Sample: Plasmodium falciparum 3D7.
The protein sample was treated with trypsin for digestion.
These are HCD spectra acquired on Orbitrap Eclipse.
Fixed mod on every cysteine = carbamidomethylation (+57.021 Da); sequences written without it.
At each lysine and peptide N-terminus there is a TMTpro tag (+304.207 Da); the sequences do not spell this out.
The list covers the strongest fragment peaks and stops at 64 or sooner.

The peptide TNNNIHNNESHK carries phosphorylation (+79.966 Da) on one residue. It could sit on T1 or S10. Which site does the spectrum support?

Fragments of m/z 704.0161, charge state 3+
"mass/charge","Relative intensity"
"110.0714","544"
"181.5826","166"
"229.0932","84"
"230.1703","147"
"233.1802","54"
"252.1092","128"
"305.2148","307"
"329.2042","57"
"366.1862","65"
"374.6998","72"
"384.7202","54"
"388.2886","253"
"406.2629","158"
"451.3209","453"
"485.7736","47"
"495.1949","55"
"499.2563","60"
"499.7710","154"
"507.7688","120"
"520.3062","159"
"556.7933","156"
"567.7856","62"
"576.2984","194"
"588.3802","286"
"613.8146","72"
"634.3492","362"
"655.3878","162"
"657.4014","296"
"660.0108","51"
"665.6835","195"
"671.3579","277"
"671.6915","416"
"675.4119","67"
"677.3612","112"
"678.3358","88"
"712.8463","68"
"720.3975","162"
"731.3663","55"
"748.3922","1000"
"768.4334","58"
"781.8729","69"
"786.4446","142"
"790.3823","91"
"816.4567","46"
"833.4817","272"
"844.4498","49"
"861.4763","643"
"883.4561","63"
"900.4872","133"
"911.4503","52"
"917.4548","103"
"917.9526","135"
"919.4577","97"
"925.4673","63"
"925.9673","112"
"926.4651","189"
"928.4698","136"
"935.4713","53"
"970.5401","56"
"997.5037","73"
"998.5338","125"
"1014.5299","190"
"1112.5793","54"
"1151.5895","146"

What is seen for b3 at 634.3492, b4 at 748.3922 and b5 at 861.4763 fits S10 and does not fit T1. It is on S10, making the peptide TNNNIHNNES(+79.97)HK.

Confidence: 0.99
Fragment matches:
- 110.07: H immonium
- 229.09: int(NN)
- 252.11: int(HN)
- 305.21: cleaved tag
- 329.20: y3-H3PO4++
- 406.26: b1
- 451.32: y1
- 495.19: int(HNNE)
- 499.77: b6++
- 507.77: y6-H3PO4++
- 520.31: b2
- 556.79: b7++
- 576.30: y7-H3PO4++
- 588.38: y2
- 613.81: b8++
- 634.35: b3
- 657.40: y3-H3PO4
- 671.36: precursor-H3PO4+++
- 671.69: precursor-H3PO4+++ isotope
- 678.34: b9++
- 712.85: b10-H3PO4++
- 720.40: a4
- 731.37: b4-NH3
- 748.39: b4
- 786.44: y4-H3PO4
- 833.48: a5
- 844.45: b5-NH3
- 861.48: b5
- 900.49: y5-H3PO4
- 970.54: a6
- 998.53: b6
- 1014.53: y6-H3PO4
- 1112.58: b7
- 1151.59: y7-H3PO4